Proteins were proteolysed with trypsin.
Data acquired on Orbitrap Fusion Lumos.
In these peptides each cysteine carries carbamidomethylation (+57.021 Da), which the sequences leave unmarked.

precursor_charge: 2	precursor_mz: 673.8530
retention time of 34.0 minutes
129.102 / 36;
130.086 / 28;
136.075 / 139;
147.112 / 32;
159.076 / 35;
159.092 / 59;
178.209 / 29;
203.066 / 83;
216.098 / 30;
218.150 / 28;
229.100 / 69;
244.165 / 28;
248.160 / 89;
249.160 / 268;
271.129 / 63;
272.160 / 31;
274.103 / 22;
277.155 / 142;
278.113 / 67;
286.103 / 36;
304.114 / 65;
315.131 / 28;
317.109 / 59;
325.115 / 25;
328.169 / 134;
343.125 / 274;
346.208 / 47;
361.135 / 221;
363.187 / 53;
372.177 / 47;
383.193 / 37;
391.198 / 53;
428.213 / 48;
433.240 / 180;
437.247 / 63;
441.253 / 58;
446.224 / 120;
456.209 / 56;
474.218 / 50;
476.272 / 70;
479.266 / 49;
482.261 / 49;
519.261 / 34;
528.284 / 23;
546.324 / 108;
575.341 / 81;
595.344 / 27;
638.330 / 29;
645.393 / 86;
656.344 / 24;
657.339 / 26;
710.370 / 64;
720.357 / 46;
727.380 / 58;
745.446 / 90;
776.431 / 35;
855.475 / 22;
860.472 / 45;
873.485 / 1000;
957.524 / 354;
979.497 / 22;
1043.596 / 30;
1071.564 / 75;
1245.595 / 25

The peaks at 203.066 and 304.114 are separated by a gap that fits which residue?
The step is 101.048; threonine (T) has residue mass 101.048 and matches it.

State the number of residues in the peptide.
Residues: 13.

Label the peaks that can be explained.
- 129.102: y1-18
- 130.086: y1-17
- 147.112: y1
- 159.076: int. TG
- 203.066: b2
- 216.098: int. SQ
- 218.150: y2
- 229.100: int. PM
- 272.160: int. TGI
- 274.103: int. DTG
- 286.103: b3-18
- 304.114: b3
- 328.169: int. PMV
- 343.125: b4-18
- 346.208: y3
- 361.135: b4
- 433.240: y4
- 437.247: y8^2
- 441.253: int. IPMV
- 446.224: a5
- 456.209: b5-18
- 474.218: b5
- 528.284: int. PMVIS
- 546.324: y5
- 645.393: y6
- 656.344: int. PMVISQ
- 776.431: y7
- 855.475: y8-18
- 873.485: y8
- 1043.596: y10

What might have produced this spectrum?
SDTGIPMVISQAK (prob. 99%)
Likely interfering peptide: LYNPDGIVIDTK, 2+, precursor 674.36. Ions: y2 248.160, b2 277.155, y3 363.187, b3 391.198, y4 476.272, y5 575.341, y7 745.446, y8 860.472, y9 957.524, y10 1071.564